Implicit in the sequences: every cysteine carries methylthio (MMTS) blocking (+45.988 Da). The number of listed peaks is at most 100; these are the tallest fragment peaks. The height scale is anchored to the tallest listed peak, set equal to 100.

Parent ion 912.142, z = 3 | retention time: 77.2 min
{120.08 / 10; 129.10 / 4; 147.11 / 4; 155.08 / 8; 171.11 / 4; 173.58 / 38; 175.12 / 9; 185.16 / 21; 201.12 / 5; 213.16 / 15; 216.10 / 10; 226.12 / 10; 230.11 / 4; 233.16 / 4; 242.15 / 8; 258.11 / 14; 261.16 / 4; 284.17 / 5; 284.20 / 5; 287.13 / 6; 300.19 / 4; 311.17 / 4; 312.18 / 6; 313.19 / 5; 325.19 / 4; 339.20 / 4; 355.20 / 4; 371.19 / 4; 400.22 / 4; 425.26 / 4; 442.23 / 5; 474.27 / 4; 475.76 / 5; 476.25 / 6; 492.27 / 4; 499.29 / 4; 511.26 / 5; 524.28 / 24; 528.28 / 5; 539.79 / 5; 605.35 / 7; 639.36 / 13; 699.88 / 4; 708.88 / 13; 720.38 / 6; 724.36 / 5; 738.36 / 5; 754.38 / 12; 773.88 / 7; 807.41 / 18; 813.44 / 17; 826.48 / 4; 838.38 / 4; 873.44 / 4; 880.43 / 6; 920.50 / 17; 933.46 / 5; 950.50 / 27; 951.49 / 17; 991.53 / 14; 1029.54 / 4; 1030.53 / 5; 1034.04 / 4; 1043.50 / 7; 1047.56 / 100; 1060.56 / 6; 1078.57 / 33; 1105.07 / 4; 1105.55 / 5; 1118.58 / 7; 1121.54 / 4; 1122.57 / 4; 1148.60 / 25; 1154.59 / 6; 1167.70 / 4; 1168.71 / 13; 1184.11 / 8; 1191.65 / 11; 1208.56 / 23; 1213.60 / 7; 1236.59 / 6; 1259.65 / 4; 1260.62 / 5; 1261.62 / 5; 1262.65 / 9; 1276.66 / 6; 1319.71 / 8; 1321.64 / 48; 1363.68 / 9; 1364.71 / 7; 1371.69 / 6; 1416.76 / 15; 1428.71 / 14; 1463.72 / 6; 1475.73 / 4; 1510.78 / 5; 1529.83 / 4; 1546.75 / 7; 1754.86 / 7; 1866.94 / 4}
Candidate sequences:
- VLSQAGALQLGADFSQTPPVDDVLHR (prob. 0.99)
Modified residues: none | Formula: C120H192N34O39 | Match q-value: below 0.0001 | Source protein: Prominin-2 (Prom2, Q3UUY6) | Position in protein: 311-336 | Organism: Mus musculus | Order not fixed by the main ion series: V1-L2, Q4-A5, G6-Q9, L10-D13, P19-V20, D22-V23
Peak identities: immonium F = 120.08, y1 = 175.12, a2 = 185.16, b2 = 213.16, int. GAL = 242.15, int. SQA = 287.13, b3 = 300.19, y5-H2O++ = 311.17, y2 = 312.18, int. ALQ = 313.19, int. LSQA = 400.22, y3 = 425.26, y8++ = 475.76, b5 = 499.29, y9++ = 524.28, y5 = 639.36, y6 = 754.38, y8-NH3 = 933.46, y8 = 950.50, y9-H2O = 1029.54, y9-NH3 = 1030.53, y9 = 1047.56, y21++ = 1118.58, y10 = 1148.60, y11-NH3 = 1259.65, y24++ = 1261.62, y11 = 1276.66, y12 = 1363.68, y13 = 1510.78, y17 = 1866.94

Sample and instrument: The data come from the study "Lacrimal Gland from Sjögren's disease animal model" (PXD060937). Sample species: Mus musculus. Enzyme: trypsin. Fragmentation was carried out by HCD, with Orbitrap Fusion ETD as the instrument.